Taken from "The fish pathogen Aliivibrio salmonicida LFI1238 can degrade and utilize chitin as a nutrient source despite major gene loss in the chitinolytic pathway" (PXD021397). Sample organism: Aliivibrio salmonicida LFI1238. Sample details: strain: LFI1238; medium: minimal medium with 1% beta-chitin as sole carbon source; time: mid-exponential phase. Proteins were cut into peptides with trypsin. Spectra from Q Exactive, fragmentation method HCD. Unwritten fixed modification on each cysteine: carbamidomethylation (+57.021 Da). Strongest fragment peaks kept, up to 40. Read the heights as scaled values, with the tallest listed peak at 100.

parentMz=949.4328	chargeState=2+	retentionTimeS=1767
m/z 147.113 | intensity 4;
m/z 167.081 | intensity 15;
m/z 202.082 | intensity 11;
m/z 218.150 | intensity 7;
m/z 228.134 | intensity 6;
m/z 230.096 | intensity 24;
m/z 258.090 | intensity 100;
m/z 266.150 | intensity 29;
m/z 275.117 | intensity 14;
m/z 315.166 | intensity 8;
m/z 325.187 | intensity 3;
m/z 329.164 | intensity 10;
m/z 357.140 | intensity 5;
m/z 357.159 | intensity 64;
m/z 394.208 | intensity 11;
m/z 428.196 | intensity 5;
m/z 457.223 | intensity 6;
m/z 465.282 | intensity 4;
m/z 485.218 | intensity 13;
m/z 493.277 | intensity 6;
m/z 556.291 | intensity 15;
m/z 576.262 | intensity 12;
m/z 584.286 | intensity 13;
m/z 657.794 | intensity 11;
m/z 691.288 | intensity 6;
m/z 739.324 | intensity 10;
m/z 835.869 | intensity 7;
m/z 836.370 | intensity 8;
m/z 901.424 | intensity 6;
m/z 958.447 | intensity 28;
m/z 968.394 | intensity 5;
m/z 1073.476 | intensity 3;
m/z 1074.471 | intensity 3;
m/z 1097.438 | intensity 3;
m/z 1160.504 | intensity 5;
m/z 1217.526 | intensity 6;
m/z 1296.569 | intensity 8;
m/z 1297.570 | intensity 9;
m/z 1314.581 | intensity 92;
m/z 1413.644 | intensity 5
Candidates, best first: {"AGVPCVPGSDGPLDNDEAK": "near certain"}
Modifications: only the fixed ones | Molecular formula: C78H124N22O31S | Precursor error: -0.7 ppm | Backbone bonds with an ion: 13 of 18 | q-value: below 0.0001 | Protein: Biotin carboxylase (accC, B6ENA2) | Precursor neutral mass: 1896.851 Da | Residues the ladder does not order: A1-V3, P12-L13, N15-E17
Fragment annotation: y1 = 147.113 | y2 = 218.150 | b3 = 228.134 | int(PC-28) = 230.096 | int(PC) = 258.090 | b4 = 325.187 | int(PGSD) = 357.140 | int(VPC) = 357.159 | a5 = 457.223 | b5 = 485.218 | a6 = 556.291 | y5 = 576.262 | b6 = 584.286 | y13^2 = 657.794 | y6 = 691.288 | y16^2 = 835.869 | y16^2 13C = 836.370 | y8 = 901.424 | y9 = 958.447 | y10 = 1073.476 | y10 13C = 1074.471 | y11 = 1160.504 | y12 = 1217.526 | y13-18 = 1296.569 | y13-18 13C = 1297.570 | y13 = 1314.581 | y14 = 1413.644